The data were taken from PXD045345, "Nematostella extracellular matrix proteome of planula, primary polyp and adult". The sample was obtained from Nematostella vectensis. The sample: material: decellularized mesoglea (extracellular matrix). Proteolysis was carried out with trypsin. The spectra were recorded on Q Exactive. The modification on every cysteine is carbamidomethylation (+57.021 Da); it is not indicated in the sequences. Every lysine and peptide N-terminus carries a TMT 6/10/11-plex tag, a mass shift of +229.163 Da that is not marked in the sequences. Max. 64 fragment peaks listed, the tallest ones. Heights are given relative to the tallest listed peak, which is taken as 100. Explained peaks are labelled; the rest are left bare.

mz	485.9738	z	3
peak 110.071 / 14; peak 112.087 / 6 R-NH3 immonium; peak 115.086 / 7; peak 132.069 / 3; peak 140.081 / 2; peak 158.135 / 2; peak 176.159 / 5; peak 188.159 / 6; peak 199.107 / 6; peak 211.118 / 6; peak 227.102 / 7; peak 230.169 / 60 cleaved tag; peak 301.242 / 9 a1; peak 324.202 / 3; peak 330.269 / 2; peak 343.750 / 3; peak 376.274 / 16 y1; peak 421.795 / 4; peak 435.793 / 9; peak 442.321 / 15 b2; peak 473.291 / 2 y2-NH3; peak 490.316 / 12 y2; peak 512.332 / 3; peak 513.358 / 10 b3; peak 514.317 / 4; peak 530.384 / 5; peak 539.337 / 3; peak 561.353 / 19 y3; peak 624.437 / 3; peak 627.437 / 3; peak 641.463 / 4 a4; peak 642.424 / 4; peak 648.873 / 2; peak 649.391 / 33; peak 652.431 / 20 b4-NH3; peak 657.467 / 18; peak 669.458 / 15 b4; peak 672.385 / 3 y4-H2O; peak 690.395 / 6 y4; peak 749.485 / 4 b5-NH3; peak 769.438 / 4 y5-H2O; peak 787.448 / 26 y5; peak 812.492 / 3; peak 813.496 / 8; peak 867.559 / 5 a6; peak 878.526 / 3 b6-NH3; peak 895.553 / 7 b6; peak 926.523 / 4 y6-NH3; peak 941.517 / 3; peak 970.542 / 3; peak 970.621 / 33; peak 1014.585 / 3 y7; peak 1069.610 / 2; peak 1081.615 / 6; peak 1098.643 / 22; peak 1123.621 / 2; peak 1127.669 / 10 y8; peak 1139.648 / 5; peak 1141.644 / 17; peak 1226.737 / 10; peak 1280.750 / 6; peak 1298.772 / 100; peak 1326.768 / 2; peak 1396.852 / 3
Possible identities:
* VLARPEANK | 99%
Mods: only the fixed ones; Chemical formula: C59[13C]8H116N16[15N]2O17; Mass error: +1.4 ppm; Intensity explained: 41%; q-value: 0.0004; Protein match: Prohibitin (NEMVEDRAFT_v1g242223, A7S1L7); Protein positions: 107-115; Observed mass: 1454.900 Da; Order not fixed by the main ion series: none